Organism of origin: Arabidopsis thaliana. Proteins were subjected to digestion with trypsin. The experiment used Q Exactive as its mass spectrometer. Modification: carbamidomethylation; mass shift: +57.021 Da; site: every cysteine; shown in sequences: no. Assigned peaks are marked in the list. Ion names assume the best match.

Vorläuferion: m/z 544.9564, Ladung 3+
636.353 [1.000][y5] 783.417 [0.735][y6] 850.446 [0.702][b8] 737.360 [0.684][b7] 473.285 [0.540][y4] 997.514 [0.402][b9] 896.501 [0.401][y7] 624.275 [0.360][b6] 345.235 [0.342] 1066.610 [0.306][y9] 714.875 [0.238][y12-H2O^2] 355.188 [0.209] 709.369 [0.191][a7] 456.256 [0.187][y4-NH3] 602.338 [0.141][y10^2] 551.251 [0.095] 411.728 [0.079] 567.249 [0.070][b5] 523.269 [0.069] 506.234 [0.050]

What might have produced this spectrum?
SVQDHGILFYQIGR, very strong

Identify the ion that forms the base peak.
At m/z 636.353: y5, corresponding to the last 5 residues (YQIGR), charge 1+.

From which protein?
Protein Ycf2 (ycf2-A, P56786), residues 1900 to 1913 (shared; other genes: 1).